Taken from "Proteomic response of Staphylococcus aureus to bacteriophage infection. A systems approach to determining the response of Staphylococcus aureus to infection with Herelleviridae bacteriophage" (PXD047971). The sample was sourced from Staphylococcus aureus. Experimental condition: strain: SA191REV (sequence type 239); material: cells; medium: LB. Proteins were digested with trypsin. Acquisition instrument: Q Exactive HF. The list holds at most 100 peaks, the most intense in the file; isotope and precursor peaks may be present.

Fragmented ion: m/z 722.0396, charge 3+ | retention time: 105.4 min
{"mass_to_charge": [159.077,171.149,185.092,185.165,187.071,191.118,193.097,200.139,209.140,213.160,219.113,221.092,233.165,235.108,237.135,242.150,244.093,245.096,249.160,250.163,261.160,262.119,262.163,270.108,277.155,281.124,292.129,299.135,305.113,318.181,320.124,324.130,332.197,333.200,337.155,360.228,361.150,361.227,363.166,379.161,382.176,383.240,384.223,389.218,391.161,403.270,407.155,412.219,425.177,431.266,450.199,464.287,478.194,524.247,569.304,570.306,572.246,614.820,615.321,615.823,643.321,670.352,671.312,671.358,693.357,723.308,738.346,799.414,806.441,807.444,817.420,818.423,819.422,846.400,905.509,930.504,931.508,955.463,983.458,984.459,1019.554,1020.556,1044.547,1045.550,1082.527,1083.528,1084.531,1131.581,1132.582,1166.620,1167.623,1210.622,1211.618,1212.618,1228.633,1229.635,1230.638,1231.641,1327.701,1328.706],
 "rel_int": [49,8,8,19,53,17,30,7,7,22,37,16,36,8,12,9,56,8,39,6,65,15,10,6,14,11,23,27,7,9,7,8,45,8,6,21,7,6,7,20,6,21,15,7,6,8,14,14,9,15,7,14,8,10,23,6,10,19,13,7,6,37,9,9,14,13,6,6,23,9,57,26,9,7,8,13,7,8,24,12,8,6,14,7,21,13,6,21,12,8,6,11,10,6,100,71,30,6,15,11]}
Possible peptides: {"DAGYAFLVVPSNIFTGEHVK": "99%"}
Mods: none | Mass error: -1.4 ppm | Share of listed intensity explained: 58% | Bond coverage: 14 of 19 | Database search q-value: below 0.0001 | Precursor neutral mass: 2163.097 Da | Order not shown by the fragments: D1-A2, F6-L7, G16-E17, H18-K20
Ion assignments: 1228.633 y(11), 1229.635 y(11) M+1, 817.420 y(7), 244.093 b(3), 187.071 b(2), 159.077 a(2), 332.197 internal AFL, 670.352 y(6), 1230.638 y(11) M+2, 299.135 internal PSN, 818.423 y(7) M+1, 292.129 internal AGY, 569.304 y(5), 383.240 y(3), 360.228 internal FLV, 1131.581 y(10), 379.161 a(4), 614.820 y(11)²⁺, 1327.701 y(12), 431.266 internal AFLV, 412.219 internal PSNI, 407.155 b(4), 1044.547 y(9), 615.321 y(11)²⁺ M+1, 930.504 y(8), 1132.582 y(10) M+1, 1210.622 y(11)-H2O, 1328.706 y(12) M+1, 281.124 internal PSN-H2O, 1211.618 y(11)-H2O M+1, 819.422 y(7) M+2, 671.358 y(6) M+1, 425.177 internal TGEH, 333.200 internal AFL M+1, 478.194 b(5), 324.130 internal GEH, 245.096 b(3) M+1, 1045.550 y(9) M+1, 931.508 y(8) M+1, 450.199 a(5), 363.166 internal AGYA, 615.823 y(11)²⁺ M+2, 570.306 y(5) M+1, 1231.641 y(11) M+3, 738.346 b(7), 1212.618 y(11)-H2O M+2, 799.414 y(7)-H2O, 382.176 internal YAF